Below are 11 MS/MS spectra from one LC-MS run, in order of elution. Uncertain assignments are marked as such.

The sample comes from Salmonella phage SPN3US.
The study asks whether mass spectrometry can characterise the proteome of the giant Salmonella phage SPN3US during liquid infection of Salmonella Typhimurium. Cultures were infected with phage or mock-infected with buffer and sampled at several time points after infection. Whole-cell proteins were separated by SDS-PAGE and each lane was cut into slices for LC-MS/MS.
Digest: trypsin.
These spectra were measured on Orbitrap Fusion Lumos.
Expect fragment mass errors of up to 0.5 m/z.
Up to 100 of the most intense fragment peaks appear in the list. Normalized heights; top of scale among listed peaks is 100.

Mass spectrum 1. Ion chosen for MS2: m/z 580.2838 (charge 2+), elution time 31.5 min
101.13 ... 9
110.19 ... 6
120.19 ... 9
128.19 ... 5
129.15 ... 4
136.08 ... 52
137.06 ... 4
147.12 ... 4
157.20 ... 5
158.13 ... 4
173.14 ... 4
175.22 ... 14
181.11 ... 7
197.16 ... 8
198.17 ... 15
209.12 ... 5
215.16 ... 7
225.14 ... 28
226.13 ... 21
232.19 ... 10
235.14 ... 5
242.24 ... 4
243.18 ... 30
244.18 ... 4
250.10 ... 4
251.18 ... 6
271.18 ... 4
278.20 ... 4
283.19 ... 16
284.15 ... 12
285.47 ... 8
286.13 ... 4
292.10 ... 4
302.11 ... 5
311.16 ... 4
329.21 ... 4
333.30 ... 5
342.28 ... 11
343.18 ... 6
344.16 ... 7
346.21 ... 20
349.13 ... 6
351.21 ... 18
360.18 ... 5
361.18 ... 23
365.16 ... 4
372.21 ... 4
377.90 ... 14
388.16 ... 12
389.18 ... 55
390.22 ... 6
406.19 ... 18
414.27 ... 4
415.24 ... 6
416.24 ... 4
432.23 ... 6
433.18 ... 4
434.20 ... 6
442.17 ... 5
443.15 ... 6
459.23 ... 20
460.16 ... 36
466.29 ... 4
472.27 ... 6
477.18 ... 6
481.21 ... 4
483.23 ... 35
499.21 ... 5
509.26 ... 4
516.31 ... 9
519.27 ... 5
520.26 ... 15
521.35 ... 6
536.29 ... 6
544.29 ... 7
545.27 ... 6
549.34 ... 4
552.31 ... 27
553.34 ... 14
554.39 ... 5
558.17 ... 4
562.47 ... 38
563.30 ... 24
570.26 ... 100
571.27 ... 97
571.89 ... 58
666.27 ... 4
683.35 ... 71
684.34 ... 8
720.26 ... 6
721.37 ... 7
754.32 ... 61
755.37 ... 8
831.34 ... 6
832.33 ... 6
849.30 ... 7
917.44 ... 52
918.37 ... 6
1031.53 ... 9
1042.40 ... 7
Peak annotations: 175.22 y1+, 232.19 y2+, 346.21 y3+, 483.23 y4+, 570.26 y5+, 683.35 y6+, 342.28 y6++, 754.32 y7+, 377.90 y7++, 917.44 y8+, 1031.53 y9+, 516.31 y9++, 243.18 b2+, 406.19 b3+, 477.18 b4+, 157.20 y1-H2O+, 329.21 y3-NH3+, 466.29 y4-NH3+, 552.31 y5-H2O+, 225.14 b2-H2O+, 388.16 b3-H2O+, 389.18 b3-NH3+, 459.23 b4-H2O+, 460.16 b4-NH3+, 101.13 a1+, 110.19 imm H, 136.08 imm Y, 390.22 b3-NH3+ M+1, 684.34 y6+ M+1, 755.37 y7+ M+1, 918.37 y8+ M+1
Potential peptides:
  QNYALSHNGR - secure, 99%

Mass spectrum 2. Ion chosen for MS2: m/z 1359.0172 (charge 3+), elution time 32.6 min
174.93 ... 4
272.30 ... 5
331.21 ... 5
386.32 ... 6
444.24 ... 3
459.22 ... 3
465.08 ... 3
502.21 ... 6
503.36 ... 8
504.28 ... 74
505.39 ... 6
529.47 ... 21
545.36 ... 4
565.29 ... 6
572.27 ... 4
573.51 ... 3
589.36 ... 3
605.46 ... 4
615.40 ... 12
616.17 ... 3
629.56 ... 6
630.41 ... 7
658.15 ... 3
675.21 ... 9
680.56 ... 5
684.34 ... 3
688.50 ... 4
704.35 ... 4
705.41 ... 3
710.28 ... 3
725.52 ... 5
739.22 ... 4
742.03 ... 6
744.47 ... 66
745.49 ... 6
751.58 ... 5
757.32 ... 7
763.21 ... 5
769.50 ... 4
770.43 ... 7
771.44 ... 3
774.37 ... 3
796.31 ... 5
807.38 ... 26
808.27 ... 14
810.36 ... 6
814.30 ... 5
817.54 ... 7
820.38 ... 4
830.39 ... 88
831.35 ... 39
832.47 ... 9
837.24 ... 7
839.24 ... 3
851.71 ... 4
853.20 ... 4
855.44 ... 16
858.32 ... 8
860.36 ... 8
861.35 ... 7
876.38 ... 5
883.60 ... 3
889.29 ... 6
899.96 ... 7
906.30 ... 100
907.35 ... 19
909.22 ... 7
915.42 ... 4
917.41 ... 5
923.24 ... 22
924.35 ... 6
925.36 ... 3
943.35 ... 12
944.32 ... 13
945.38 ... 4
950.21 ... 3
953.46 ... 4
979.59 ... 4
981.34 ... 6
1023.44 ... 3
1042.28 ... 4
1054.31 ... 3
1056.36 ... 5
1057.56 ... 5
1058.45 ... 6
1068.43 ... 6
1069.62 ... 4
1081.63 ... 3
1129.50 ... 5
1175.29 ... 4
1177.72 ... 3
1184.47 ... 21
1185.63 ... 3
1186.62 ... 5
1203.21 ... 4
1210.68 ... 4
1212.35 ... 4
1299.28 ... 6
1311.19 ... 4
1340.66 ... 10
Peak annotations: 331.21 y2+, 444.24 y3+, 855.44 y8+, 1081.63 y10+, 1210.68 y11+, 615.40 b5+, 944.32 y26+++ or y18-H2O++
Potential peptides:
  LIDLC(+57.02)DTSIITAM(+15.99)MDHNPLGDYGNTSEILAVAAVLRR - uncertain, 45%
  LIDLC(+57.02)DTSIITAMM(+15.99)DHNPLGDYGNTSEILAVAAVLRR - uncertain, 40%

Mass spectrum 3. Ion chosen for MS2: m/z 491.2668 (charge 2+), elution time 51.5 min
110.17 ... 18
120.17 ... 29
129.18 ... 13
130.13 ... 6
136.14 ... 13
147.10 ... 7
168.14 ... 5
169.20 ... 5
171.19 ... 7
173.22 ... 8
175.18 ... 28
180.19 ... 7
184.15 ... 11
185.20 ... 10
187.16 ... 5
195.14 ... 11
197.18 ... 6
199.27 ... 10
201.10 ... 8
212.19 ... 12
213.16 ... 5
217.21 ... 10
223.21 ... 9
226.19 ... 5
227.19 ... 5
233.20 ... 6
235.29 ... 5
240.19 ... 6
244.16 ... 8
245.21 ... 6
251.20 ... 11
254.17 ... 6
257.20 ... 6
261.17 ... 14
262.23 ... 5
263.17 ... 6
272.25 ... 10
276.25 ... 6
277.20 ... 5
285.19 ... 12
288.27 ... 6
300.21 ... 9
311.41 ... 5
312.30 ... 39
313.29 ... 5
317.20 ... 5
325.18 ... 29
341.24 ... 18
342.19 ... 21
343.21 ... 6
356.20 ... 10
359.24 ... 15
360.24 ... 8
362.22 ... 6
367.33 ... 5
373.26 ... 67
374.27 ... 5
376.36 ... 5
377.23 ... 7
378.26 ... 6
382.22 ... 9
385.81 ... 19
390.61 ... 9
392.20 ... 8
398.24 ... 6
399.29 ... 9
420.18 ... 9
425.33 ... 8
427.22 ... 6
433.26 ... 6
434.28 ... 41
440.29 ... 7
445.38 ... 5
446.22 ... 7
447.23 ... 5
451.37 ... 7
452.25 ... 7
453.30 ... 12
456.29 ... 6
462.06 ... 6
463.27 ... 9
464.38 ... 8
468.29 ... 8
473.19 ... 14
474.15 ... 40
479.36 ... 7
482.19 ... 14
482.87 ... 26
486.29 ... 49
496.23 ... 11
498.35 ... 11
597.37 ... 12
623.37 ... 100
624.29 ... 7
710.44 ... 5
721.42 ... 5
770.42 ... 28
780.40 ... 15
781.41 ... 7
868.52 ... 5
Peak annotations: 175.18 y1+, 276.25 y2+, 373.26 y3+, 486.29 y4+, 623.37 y5+, 312.30 y5++, 770.42 y6+, 385.81 y6++, 434.28 y7++, 212.19 b2+, 359.24 b3+, 496.23 b4+, 356.20 y3-NH3+, 195.14 b2-NH3+, 341.24 b3-H2O+, 342.19 b3-NH3+, 184.15 a2+, 468.29 y4-H2O+ or a4+, 482.19 parent-H2O++, 110.17 imm H, 120.17 imm F, 374.27 y3+ M+1, 624.29 y5+ M+1
Potential peptides:
  NPFHIPTR - secure, 99%

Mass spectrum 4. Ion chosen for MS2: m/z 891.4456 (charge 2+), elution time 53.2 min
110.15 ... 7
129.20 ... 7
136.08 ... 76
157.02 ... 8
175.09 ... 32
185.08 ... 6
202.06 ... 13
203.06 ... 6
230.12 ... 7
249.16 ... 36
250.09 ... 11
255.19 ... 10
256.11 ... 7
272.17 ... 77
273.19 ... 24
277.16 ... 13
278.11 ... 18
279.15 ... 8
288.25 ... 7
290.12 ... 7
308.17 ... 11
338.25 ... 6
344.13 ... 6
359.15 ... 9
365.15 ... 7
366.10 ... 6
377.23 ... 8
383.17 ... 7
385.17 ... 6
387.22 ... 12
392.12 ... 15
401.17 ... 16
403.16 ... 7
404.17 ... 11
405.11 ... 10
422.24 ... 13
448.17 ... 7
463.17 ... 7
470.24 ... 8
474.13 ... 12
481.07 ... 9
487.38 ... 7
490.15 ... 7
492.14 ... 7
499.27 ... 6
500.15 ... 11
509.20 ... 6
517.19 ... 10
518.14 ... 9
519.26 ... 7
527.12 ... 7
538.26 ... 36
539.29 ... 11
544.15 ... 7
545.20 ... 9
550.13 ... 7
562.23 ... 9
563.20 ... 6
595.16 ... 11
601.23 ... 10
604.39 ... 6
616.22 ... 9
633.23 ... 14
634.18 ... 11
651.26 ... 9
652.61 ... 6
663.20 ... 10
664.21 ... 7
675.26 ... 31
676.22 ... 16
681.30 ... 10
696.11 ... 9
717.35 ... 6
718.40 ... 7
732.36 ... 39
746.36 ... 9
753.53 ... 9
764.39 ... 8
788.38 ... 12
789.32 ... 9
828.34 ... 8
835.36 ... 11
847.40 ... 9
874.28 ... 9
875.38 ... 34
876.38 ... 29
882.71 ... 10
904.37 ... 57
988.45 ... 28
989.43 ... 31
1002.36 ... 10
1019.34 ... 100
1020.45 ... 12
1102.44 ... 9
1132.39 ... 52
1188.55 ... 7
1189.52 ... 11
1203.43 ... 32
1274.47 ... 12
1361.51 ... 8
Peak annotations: 175.09 y1+, 272.17 y2+, 401.17 y3+, 538.26 y4+, 675.26 y5+, 788.38 y6+, 875.38 y7+, 988.45 y8+, 1188.55 y10+, 696.11 y12++, 753.53 y13++, 277.16 b2+, 392.12 b3+, 681.30 b6+, 157.02 y1-H2O+, 255.19 y2-NH3+, 383.17 y3-H2O+, 663.20 b6-H2O+, 249.16 a2+, 110.15 imm H, 136.08 imm Y, 539.29 y4+ M+1, 676.22 y5+ M+1
Potential peptides:
  IYDSDSILSLHHEPR - secure, 99%

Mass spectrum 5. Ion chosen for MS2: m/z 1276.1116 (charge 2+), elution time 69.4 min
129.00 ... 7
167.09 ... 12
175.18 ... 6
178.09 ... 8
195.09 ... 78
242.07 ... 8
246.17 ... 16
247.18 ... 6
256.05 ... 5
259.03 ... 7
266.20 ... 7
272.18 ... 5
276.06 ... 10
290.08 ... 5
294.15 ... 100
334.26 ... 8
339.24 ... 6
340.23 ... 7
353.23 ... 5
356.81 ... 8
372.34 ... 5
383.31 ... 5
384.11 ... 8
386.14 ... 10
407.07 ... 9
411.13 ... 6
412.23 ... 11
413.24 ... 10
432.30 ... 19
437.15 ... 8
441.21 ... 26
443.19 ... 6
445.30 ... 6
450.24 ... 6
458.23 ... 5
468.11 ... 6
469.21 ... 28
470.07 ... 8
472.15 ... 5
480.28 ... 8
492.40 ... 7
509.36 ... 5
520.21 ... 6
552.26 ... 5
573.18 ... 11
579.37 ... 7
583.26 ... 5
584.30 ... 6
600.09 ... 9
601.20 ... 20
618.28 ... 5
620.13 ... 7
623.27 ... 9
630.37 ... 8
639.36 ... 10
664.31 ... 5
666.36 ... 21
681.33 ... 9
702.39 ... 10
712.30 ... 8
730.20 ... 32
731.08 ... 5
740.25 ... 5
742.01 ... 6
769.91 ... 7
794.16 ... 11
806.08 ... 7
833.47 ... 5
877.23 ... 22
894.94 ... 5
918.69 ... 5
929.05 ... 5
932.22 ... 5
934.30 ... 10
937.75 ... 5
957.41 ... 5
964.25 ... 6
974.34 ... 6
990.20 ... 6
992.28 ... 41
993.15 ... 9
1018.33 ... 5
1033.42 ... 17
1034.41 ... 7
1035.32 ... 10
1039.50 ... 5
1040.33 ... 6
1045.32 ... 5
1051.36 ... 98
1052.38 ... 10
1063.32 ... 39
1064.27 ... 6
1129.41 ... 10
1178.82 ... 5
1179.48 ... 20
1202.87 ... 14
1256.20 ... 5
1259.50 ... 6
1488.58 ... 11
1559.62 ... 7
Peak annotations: 246.17 y2+, 432.30 y4+, 579.37 y5+, 666.36 y6+, 794.16 y7+, 1051.36 y9+, 1179.48 y10+, 1488.58 y13+, 1559.62 y14+, 1129.41 y19++, 195.09 b2+, 294.15 b3+, 441.21 b4+, 601.20 b5+, 730.20 b6+, 877.23 b7+, 992.28 b8+, 1063.32 b9+, 1259.50 b11+, 1202.87 b21++, 129.00 y1-H2O+, 1033.42 y9-H2O+, 276.06 b3-H2O+, 583.26 b5-H2O+, 712.30 b6-H2O+, 974.34 b8-H2O+, 1045.32 b9-H2O+, 167.09 a2+, 266.20 a3+, 573.18 a5+, 702.39 a6+, 964.25 a8+, 1035.32 a9+, 731.08 b6+ M+1, 993.15 b8+ M+1, 1052.38 y9+ M+1, 1064.27 b9+ M+1
Potential peptides:
  GHVFC(+57.02)EFDAPVIKPC(+57.02)QSFGEVK - secure, 99%

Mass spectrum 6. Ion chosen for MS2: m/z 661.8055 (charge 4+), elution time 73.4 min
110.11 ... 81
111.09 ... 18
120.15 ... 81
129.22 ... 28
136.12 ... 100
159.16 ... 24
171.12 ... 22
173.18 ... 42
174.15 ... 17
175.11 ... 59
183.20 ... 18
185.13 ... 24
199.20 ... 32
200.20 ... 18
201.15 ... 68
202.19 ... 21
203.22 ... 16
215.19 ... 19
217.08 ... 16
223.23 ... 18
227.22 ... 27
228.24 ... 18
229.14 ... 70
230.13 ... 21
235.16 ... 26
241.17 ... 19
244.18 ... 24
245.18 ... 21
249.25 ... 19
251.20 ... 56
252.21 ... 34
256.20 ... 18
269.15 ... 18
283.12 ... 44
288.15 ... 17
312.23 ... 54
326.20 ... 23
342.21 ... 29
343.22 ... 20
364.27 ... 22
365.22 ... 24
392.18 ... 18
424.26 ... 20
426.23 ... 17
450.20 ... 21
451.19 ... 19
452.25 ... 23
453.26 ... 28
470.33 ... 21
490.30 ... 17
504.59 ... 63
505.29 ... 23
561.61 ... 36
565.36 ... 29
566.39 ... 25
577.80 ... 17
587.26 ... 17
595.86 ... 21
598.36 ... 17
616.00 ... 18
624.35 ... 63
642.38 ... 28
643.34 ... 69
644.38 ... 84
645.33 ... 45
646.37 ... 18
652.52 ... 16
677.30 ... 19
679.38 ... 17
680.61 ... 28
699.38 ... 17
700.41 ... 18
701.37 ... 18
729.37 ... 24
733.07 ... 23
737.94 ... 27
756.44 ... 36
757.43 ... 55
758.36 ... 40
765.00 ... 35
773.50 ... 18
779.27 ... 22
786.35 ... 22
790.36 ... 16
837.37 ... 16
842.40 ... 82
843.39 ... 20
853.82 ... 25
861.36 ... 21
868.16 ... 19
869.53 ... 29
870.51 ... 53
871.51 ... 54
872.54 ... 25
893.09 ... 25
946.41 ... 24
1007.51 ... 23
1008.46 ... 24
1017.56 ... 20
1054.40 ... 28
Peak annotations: 175.11 y1+, 450.20 y4+, 587.26 y5+, 842.40 y8+, 624.35 y12++, 737.94 y14++, 868.16 y16++, 159.16 b2+, 779.27 b7+, 699.38 b12++, 110.11 imm H, 120.15 imm F, 843.39 y8+ M+1
Potential peptides:
  GTDNEDFMFLNLGPNHPSAHGAFR - secure, 99%

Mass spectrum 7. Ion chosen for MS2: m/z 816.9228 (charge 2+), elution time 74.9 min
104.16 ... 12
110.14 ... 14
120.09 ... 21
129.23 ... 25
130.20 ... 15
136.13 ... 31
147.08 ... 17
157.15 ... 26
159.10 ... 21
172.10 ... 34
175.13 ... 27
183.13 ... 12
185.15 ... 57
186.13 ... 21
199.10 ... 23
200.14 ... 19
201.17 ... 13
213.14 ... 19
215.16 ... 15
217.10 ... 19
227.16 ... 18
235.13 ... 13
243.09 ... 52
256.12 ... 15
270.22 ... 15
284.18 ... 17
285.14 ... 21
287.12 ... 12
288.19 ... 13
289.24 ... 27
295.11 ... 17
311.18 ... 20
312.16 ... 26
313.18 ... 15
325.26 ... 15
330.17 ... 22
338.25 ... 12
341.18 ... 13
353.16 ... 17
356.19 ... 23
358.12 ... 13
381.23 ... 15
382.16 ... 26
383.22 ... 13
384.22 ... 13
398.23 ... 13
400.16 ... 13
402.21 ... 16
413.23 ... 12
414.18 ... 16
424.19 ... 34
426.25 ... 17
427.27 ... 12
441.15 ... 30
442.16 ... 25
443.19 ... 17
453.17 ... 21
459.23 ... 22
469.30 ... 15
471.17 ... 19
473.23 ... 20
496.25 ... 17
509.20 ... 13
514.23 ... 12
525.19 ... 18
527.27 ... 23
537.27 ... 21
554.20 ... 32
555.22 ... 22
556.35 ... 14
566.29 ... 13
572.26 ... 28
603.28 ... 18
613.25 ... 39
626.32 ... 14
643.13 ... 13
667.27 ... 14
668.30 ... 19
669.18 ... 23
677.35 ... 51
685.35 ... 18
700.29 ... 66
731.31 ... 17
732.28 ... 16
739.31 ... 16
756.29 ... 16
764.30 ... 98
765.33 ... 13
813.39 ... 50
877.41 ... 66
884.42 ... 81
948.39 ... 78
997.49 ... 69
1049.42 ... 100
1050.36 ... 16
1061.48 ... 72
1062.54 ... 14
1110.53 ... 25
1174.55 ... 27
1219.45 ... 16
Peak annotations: 175.13 y1+, 289.24 y3+, 402.21 y4+, 473.23 y5+, 677.35 y7+, 764.30 y8+, 877.41 y9+, 948.39 y10+, 1061.48 y11+, 1174.55 y12+, 172.10 b2+, 243.09 b3+, 330.17 b4+, 459.23 b5+, 572.26 b6+, 685.35 b7+, 756.29 b8+, 384.22 y4-H2O+, 603.28 y6-NH3+, 312.16 b4-H2O+, 441.15 b5-H2O+, 554.20 b6-H2O+, 667.27 b7-H2O+, 668.30 b7-NH3+, 739.31 b8-NH3+, 215.16 a3+ or y2-NH3+, 765.33 y8+ M+1, 1062.54 y11+ M+1
Potential peptides:
  GNASEILALSGM(+15.99)ALGGR - secure, 99%

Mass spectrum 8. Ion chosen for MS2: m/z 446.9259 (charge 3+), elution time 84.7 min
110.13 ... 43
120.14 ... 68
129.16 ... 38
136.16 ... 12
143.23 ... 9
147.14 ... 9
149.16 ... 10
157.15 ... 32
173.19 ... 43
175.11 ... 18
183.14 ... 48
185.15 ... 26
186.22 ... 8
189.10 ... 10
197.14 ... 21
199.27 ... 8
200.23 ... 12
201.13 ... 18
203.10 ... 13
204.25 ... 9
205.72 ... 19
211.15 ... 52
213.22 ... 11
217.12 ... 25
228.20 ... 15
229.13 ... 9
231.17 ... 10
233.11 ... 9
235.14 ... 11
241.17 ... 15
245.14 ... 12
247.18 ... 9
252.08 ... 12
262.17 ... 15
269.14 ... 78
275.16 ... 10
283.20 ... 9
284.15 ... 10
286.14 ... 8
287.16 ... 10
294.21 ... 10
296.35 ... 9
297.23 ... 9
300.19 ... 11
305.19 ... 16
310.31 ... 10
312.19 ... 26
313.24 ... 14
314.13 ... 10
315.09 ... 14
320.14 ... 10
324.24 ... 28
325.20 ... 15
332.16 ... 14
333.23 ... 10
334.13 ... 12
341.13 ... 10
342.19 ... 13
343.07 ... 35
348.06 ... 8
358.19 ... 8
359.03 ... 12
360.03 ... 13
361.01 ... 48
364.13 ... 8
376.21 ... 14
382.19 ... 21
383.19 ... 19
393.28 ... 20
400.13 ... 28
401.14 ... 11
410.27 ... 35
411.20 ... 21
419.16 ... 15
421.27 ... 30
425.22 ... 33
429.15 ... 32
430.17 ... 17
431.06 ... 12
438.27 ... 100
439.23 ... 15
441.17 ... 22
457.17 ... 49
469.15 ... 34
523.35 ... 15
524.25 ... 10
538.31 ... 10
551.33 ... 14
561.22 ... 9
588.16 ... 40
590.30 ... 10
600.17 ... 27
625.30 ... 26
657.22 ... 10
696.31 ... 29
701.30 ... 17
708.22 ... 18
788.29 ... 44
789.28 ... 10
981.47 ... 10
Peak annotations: 189.10 y2+, 320.14 y3+, 457.17 y4+, 588.16 y5+, 701.30 y6+, 788.29 y7+, 228.20 b2+, 438.27 b4+, 551.33 b5+, 376.21 b7++, 297.23 a3+, 110.13 imm H, 439.23 b4+ M+1, 789.28 y7+ M+1
Potential peptides:
  KVPIISLMHMGL - secure, 99%

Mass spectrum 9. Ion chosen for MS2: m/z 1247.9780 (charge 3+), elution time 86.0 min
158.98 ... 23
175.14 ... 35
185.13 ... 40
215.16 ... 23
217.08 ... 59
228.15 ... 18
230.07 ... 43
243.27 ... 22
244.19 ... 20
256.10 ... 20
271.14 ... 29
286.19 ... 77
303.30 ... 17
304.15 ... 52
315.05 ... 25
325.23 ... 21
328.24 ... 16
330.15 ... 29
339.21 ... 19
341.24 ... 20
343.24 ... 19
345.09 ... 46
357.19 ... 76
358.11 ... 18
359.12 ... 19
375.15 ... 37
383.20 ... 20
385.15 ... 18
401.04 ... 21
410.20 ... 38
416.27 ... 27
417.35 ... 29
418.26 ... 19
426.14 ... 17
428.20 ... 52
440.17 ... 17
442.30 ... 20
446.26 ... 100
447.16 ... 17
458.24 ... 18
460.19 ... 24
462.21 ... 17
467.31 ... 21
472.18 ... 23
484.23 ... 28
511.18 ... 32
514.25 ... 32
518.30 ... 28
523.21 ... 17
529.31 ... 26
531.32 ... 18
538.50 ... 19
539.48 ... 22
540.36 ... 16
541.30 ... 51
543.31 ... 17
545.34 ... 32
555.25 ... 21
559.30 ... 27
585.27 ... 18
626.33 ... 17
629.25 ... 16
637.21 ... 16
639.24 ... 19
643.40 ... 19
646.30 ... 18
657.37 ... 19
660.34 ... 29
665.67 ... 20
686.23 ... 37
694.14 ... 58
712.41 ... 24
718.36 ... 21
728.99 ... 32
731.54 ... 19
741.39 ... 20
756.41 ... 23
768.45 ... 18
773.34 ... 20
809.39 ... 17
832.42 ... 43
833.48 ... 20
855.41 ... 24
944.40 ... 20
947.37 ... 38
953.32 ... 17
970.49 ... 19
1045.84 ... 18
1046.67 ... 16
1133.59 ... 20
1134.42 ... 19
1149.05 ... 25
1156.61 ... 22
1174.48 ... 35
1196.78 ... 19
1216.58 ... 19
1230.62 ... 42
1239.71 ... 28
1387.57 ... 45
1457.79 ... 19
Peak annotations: 303.30 y2+, 416.27 y3+, 545.34 y4+, 731.54 y6+, 832.42 y7+, 1133.59 y10+, 694.14 y13++, 1457.79 y14+, 1156.61 y22++, 947.37 y27+++, 217.08 b2+, 304.15 b3+, 375.15 b4+, 446.26 b5+, 559.30 b6+, 357.19 b4-H2O+, 428.20 b5-H2O+, 541.30 b6-H2O+, 531.32 a6+, 286.19 y2-NH3+ or b3-H2O+, 660.34 y5+ or b7+, 358.11 b4-H2O+ M+1, 447.16 b5+ M+1, 833.48 y7+ M+1
Potential peptides:
  TDSAALTNEDTIVVTAAQQNLQAPGVSTITADEIRK - probable, 90%

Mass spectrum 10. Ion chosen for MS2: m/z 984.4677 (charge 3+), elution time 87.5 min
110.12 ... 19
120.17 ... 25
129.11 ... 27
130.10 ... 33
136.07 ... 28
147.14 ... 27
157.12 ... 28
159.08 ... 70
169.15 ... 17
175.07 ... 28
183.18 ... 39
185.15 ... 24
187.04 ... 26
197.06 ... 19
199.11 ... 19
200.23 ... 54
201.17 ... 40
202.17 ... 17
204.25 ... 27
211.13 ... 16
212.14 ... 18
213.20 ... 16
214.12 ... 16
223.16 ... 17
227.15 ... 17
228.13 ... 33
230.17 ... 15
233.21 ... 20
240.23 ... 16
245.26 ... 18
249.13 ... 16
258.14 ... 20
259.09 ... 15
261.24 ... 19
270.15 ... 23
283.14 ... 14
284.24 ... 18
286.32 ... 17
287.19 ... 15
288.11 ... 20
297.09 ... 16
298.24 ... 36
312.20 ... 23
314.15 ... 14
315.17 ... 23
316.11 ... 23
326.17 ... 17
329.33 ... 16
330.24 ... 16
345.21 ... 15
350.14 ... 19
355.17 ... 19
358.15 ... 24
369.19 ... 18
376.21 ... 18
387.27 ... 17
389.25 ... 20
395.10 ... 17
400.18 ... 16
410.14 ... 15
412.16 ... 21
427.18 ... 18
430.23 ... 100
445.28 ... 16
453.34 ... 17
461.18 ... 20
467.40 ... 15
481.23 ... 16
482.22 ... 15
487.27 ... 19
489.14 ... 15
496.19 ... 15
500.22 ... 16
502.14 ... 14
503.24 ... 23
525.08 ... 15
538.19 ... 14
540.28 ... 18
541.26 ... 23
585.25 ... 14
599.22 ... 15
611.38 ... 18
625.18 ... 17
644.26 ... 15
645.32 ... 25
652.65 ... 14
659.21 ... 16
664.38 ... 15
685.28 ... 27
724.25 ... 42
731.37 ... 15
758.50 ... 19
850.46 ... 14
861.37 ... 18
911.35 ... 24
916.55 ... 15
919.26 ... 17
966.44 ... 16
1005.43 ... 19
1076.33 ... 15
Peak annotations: 147.14 y1+, 204.25 y2+, 430.23 y4+, 645.32 y6+, 758.50 y7+, 258.14 b2+, 625.18 b5+, 724.25 b6+, 1005.43 b9+, 503.24 b9++, 129.11 y1-H2O+, 315.17 y3-H2O+, 540.28 y5-H2O+, 541.26 y5-NH3+, 110.12 imm H
Potential peptides:
  C(+57.02)PDHDVPLAAQTVSQM(+15.99)VDNVLSQPEGK - probable, 90%

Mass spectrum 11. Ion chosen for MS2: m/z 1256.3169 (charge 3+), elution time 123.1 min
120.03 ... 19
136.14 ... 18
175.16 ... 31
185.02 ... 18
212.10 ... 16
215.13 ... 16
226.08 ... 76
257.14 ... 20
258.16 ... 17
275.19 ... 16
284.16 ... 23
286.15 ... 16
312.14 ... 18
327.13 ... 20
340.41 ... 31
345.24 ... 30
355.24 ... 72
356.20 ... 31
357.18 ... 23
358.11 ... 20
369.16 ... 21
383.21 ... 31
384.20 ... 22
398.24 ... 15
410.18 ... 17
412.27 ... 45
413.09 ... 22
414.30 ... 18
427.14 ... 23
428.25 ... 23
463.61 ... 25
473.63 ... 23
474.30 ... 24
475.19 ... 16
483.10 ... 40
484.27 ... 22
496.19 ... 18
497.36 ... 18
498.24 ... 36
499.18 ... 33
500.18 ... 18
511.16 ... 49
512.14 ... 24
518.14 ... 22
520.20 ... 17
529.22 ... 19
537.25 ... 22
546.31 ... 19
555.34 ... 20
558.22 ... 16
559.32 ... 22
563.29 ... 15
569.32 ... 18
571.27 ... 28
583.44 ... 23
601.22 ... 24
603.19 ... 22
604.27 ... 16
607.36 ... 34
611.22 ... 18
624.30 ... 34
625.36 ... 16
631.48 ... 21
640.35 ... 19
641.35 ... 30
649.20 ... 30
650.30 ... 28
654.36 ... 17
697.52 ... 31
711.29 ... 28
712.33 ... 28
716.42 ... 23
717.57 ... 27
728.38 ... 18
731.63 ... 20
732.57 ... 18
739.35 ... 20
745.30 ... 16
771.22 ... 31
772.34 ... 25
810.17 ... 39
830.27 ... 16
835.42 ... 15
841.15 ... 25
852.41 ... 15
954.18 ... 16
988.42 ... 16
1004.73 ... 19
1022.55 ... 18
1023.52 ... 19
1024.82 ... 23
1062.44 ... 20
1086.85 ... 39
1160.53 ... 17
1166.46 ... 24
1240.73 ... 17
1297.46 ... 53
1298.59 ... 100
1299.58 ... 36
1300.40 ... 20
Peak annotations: 175.16 y1+, 345.24 y3+, 474.30 y4+, 603.19 y5+, 716.42 y6+, 1297.46 y12+, 428.25 b4+, 711.29 b6+, 1166.46 b10+, 1004.73 b18++, 257.14 y2-NH3+, 410.18 b4-H2O+, 120.03 imm F, 136.14 imm Y
Potential peptides:
  QEVAPWVDLQIVAFPQEGVLSYPNGEALLEEAVR - probable, 90%